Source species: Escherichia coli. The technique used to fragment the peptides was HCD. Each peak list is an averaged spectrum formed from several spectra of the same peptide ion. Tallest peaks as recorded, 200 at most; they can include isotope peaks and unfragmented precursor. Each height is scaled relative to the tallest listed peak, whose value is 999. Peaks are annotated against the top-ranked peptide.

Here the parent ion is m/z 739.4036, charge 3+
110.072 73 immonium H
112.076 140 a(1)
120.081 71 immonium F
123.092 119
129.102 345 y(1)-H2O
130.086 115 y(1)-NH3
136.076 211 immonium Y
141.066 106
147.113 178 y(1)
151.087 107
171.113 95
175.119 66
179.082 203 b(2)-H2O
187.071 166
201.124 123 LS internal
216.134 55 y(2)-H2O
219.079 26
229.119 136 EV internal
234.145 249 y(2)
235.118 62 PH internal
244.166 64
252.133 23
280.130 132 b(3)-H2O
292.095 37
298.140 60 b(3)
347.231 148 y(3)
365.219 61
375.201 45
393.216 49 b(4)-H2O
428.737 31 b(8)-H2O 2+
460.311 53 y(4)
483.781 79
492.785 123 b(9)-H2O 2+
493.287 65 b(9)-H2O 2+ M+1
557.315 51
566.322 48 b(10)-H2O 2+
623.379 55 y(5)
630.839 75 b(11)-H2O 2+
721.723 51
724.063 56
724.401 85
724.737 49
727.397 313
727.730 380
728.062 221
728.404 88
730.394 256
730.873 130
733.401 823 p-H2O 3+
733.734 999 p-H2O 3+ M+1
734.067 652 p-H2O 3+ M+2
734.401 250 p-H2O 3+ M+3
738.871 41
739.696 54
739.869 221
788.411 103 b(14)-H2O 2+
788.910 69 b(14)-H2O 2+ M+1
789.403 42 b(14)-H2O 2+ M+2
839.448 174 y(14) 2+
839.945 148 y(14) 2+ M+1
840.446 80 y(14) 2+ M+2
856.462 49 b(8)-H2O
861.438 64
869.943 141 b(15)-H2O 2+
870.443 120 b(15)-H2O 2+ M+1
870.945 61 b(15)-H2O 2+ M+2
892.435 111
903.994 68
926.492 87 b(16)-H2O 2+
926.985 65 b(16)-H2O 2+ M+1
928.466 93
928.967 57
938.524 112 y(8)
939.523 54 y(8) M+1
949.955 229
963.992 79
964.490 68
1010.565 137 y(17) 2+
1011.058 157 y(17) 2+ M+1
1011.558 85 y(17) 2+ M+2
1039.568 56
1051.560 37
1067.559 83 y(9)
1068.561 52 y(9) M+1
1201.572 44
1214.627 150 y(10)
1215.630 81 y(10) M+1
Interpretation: [Acetyl]-PGTIKPHTKFESEVYILSK (99%)
Formula: C103H162N24O30 | Monoisotopic mass: 2215.1889 Da | Residues whose order the peaks leave open: P1-G2, I4-K5, P6-K9, S12-V14